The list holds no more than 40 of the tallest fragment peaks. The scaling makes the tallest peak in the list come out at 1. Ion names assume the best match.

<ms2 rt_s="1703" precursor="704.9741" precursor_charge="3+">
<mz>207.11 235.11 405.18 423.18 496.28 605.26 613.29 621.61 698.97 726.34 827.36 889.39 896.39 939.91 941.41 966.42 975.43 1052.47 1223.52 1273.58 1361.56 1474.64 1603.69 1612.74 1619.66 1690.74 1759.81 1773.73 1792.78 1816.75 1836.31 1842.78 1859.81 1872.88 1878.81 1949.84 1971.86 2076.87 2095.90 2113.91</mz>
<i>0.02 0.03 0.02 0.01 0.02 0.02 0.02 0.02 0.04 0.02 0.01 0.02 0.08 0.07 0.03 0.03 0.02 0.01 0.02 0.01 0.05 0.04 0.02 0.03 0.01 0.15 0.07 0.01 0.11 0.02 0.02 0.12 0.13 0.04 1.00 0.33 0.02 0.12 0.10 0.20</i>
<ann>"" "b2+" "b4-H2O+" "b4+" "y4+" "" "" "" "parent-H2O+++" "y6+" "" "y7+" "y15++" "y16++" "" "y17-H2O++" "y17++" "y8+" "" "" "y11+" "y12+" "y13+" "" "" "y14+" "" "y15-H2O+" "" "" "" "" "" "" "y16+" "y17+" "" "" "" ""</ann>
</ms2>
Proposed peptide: YASTSELGDHYYDDYSVK
Chance of being right: 0.99
Mass error: +2.1 ppm; Matched intensity: 64%; Bonds covered: 11 of 17; Precursor neutral mass: 2111.900 Da

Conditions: Taxonomy: Flavobacterium johnsoniae. Digestion enzyme: trypsin. The experiment used timsTOF Pro as its mass spectrometer.